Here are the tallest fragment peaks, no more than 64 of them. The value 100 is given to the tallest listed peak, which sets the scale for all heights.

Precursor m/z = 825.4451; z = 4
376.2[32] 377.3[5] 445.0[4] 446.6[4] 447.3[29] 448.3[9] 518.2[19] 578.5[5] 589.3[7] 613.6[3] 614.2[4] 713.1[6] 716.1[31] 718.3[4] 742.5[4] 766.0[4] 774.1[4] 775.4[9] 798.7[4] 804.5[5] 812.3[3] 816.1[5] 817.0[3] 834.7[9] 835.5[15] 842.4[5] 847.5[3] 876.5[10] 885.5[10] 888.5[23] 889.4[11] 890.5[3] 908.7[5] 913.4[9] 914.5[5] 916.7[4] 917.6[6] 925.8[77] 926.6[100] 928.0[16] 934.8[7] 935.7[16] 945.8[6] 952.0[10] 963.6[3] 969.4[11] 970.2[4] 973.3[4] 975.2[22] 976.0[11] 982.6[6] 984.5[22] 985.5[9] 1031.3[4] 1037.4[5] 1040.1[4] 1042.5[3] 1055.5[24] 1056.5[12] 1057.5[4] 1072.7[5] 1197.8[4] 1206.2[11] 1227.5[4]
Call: [+229.1629]-GTTSAQLPGLAQENATVPIASSQEEAAAK[+229.1629] (prob. 0.99)
Mods: a TMT 6/10/11-plex tag on the N-terminus and a TMT 6/10/11-plex tag on K29; Formula: C135[13C]8H238N36[15N]2O50; Calculated monoisotopic mass: 3297.7458 Da; Mass error: +1.7 ppm; Share of listed intensity explained: 44%; Protein match: Protein phosphatase 1 regulatory subunit 21 (Ppp1r21, Q3TDD9); Location: 606-634; Species: Mus musculus
Explained peaks: y(1) = 376.2; y(2) = 447.3; y(3) = 518.2; y(4) = 589.3; y(5) = 718.3; y(6) = 847.5; y(12) 2+ = 716.1; y(14) 2+ = 816.1; y(16) 2+ = 908.7; y(19) 2+ = 1072.7; y(22) 2+ = 1206.2; b(6) = 775.4; b(7) = 888.5; b(9) = 1042.5; b(15) 2+ = 834.7; b(16) 2+ = 885.5; b(19) 2+ = 1040.1; b(16)-H2O 2+ = 876.5; b(17)-H2O 2+ = 925.8; y(1) M+1 = 377.3; y(2) M+1 = 448.3; b(7) M+1 = 889.4

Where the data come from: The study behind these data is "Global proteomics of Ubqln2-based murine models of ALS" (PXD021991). The study's record names Homo sapiens and Mus musculus. Recorded for this sample: material: hippocampus; tmt channels: Ubqln2 knockout and wild type littermates mixed; method: TMT10-plex SPS-MS3, Orbitrap Fusion; fraction: 1. The digesting enzyme was trypsin. MS2 fragmentation method: CID. The fragment scans are low resolution (about ±0.5 m/z).